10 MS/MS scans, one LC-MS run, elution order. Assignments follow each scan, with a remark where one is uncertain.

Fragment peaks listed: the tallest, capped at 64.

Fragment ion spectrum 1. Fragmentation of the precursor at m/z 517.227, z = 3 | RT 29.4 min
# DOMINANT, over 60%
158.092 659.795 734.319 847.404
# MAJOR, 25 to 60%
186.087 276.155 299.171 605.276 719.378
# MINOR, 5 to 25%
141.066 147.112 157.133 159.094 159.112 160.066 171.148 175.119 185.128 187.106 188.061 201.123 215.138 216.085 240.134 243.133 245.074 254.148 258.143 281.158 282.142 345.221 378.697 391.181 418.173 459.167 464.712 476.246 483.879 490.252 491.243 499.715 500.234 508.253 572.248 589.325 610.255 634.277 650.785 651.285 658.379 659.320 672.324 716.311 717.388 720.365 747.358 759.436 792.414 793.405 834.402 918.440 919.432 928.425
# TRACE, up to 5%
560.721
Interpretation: none found
Observed mass: 1548.659 Da
Several fragments fit a peptide of similar m/z: NALEDVDEK, 2+, precursor 516.75. Ions: 147.112 (y1); 186.087 (b2); 276.155 (y2); 299.171 (b3); 391.181 (y3); 490.252 (y4); 605.276 (y5); 734.319 (y6); 847.404 (y7); 918.440 (y8)

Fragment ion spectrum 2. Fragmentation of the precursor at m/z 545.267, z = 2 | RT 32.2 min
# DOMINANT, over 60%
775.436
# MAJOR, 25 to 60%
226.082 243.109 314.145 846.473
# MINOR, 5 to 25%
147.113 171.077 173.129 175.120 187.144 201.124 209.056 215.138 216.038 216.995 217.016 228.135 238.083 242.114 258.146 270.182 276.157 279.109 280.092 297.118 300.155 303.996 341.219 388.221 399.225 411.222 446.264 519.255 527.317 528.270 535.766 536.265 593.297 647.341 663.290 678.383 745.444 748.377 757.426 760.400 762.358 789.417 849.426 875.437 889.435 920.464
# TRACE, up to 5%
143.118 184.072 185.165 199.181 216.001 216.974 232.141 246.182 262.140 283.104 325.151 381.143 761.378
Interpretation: QGDPVMTVDK [likely]
Observed mass: 1088.519 Da
Ion assignments: 147.113 (y1); 262.140 (y2); 283.104 (b3-H2O); 381.143 (b4-NH3); 536.265 (p-H2O^2+); 593.297 (y5); 789.417 (y7)

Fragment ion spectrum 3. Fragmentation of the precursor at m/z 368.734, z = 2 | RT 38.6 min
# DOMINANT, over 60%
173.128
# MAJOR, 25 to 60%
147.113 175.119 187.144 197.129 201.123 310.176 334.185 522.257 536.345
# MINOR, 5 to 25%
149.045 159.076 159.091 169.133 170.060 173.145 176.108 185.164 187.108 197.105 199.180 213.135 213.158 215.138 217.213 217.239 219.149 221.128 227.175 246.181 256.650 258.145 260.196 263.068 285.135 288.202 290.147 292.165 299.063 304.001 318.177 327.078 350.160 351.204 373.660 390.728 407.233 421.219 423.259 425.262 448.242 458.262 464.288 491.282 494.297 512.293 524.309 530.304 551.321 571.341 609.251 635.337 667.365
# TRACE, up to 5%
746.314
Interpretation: unknown
Observed mass: 735.453 Da

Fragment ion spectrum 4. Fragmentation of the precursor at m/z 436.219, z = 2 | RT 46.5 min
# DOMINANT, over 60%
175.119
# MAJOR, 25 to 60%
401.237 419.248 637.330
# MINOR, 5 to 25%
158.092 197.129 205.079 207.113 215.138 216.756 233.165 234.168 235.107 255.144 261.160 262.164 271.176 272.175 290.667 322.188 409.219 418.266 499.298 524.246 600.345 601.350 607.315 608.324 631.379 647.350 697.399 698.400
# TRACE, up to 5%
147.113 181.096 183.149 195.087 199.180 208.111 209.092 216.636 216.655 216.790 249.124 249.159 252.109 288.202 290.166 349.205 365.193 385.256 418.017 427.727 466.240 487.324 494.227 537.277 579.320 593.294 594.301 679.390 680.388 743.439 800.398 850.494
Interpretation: AYIDSFR [very likely]; FSLDSFR [long shot]
Calculated mass: 870.4236 Da; Cleavages seen: 6 of 6; Protein's organism: Bos taurus; Observed mass: 870.423 Da
Ion assignments, assuming the first: 158.092 (y1-NH3); 175.119 (y1); 207.113 (a2); 235.107 (b2); 322.188 (y2); 409.219 (y3); 524.246 (y4); 637.330 (y5); 800.398 (y6)

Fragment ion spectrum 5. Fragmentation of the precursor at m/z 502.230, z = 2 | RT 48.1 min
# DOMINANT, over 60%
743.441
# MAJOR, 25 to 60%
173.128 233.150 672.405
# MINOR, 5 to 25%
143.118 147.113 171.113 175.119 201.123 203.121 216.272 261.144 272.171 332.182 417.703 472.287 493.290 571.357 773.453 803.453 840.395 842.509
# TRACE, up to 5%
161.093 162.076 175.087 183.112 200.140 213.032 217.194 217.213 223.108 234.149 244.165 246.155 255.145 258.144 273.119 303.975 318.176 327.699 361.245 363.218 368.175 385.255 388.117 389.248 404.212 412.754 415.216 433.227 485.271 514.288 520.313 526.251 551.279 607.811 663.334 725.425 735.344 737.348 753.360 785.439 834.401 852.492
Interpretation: unassigned
Observed mass: 1002.445 Da

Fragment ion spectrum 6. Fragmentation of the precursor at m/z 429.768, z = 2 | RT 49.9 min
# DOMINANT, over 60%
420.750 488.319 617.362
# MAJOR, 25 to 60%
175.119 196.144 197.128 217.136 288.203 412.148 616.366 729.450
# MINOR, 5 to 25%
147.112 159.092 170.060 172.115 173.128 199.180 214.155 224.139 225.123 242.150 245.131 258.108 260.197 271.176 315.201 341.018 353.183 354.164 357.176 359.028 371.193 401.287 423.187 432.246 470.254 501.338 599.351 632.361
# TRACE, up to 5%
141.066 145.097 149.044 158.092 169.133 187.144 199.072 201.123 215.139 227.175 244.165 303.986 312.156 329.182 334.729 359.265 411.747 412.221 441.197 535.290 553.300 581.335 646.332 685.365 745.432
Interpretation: QLNLTIR with an M+1 precursor [long shot]; LKDELLK [long shot]; LKDEILK [long shot]
Observed mass: 857.521 Da (M+1 peak)
Ion assignments, assuming the first: 158.092 (y1-NH3); 175.119 (y1); 214.155 (a2); 224.139 (b2-H2O); 225.123 (b2-NH3); 242.150 (b2); 271.176 (y2-NH3); 288.203 (y2); 329.182 (int. NLT); 420.750 (p-NH3^2+); 553.300 (b5-NH3); 599.351 (y5-NH3); 616.366 (y5); 729.450 (y6)

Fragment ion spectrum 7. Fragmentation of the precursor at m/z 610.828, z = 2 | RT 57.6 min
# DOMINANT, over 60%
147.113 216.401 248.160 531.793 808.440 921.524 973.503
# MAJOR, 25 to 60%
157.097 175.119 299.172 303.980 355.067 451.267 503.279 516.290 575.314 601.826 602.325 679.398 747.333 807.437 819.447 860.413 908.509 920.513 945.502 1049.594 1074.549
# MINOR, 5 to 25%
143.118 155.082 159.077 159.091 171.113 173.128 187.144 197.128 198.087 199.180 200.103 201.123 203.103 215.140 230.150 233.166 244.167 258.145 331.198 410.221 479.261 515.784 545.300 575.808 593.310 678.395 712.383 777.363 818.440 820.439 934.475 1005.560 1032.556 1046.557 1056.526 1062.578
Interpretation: unassigned
Observed mass: 1219.641 Da

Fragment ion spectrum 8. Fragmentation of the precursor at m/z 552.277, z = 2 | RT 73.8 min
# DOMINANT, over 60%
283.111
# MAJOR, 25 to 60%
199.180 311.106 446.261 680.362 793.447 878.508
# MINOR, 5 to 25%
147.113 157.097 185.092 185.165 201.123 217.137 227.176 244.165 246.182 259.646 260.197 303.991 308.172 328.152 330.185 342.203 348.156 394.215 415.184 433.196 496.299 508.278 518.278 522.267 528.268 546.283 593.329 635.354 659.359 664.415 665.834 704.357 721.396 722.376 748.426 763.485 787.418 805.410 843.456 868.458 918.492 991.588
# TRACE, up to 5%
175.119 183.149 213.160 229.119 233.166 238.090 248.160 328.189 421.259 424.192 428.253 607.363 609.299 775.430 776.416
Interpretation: unknown
Observed mass: 1102.539 Da
Several fragments fit a peptide of similar m/z: HAHSILQFQFAEVK, 3+, precursor 552.30. Ions: 147.113 (y1); 246.182 (y2); 433.196 (b4); 446.261 (y4); 593.329 (y5); 659.359 (b6); 787.418 (b7); 868.458 (y7)

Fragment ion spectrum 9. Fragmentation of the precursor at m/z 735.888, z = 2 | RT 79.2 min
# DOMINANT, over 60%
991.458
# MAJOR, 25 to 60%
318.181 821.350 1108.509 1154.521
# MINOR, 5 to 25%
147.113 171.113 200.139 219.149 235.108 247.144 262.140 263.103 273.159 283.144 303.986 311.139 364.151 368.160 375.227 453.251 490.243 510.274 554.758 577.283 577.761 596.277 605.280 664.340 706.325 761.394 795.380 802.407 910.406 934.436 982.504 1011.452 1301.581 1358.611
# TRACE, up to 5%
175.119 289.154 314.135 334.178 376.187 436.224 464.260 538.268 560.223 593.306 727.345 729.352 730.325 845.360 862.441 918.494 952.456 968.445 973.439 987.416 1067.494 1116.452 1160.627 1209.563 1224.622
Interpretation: unidentified
Observed mass: 1469.761 Da
Several fragments fit a peptide of similar m/z: LGFYGLDESDLDK, 2+, precursor 736.35. Ions: 147.113 (y1); 171.113 (b2); 262.140 (y2); 318.181 (b3); 538.268 (b5); 577.283 (y5); 706.325 (y6); 821.350 (y7); 934.436 (y8); 991.458 (y9); 1154.521 (y10); 1358.611 (y12)

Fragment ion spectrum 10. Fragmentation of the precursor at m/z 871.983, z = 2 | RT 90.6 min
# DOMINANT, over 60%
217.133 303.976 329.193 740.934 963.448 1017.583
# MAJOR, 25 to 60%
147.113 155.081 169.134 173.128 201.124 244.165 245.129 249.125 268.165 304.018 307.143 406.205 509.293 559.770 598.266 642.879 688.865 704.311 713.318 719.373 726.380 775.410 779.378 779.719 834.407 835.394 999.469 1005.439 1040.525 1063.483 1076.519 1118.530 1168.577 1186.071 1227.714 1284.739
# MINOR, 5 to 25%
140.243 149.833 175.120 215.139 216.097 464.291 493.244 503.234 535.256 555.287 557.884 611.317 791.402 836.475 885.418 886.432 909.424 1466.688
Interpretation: FDPVGPLPGPNPILPGR [very likely]
Calculated mass: 1741.9515 Da; Cleavages seen: 6 of 16; Protein's organism: Bos taurus; Observed mass: 1741.951 Da
Ion assignments: 175.120 (y1); 268.165 (int. GPL); 329.193 (y3); 509.293 (y10^2+); 642.879 (y13^2+); 726.380 (b7); 740.934 (y15^2+); 1017.583 (y10); 1227.714 (y12); 1284.739 (y13)

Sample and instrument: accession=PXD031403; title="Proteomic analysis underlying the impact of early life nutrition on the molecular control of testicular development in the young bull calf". Source species: Bos taurus. Experimental condition: material: testes parenchyma. Cleaved with trypsin. Peptides were fragmented with HCD and the spectra were recorded on Q Exactive.